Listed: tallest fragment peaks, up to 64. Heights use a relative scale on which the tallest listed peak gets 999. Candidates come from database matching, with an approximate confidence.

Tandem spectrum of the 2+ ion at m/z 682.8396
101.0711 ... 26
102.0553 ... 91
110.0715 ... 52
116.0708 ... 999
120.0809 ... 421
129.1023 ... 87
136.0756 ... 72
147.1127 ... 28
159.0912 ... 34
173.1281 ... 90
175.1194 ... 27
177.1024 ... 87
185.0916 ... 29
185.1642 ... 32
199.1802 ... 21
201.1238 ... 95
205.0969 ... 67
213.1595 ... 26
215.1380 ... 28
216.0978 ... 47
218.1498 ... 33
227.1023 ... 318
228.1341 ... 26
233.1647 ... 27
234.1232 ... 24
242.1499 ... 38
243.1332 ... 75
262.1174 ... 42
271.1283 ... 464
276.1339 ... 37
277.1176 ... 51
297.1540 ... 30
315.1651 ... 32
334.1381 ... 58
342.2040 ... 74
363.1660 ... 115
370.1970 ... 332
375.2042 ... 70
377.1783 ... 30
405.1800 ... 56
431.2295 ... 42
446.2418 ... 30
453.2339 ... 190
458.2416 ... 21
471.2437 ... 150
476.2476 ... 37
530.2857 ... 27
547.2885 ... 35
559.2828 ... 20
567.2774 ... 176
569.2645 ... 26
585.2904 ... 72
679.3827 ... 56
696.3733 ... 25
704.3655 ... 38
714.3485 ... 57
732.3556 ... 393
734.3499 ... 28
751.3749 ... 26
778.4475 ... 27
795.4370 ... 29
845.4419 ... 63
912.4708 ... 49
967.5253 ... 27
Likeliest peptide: [Formyl]-EIVTNFLAGFEP (prob. 0.90)
Mods: formylation on the N-terminus | Elemental formula: C64H93N13O20 | Calculated monoisotopic mass: 1363.6660 Da | Mass error: -1.0 ppm | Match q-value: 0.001 | Precursor neutral mass: 1363.665 Da | Residues the ladder does not order: E1-I2, A8-E11
Ions assigned: 116.07: y1; 271.13: b2; 120.08: imm. F; 732.36: b6; 370.20: b3; 227.10: y2-H2O; 453.23: b4-H2O; 567.28: b5-H2O; 471.24: b4; 363.17: int(TNF); 201.12: int(VT); 102.06: imm. E; 173.13: int(VT-CO); 177.10: int(GF-CO); 243.13: a2; 342.20: a3; 585.29: b5; 375.20: int(NFL); 205.10: int(GF); 845.44: b7; 334.14: int(GFE); 714.35: b6-H2O; 405.18: int(AGFE); 277.12: int(FE); 216.10: int(TN); 262.12: int(NF); 242.15: int(LAG); 704.37: a6; 476.25: int(TNFL); 276.13: int(AGF); 315.17: int(VTN); 185.16: int(IV-CO); 297.15: int(VTN-H2O); 446.24: int(NFLA); 213.16: int(IV); 234.12: int(NF-CO)

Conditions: The sample derives from Mus musculus. Proteins were cut into peptides with trypsin.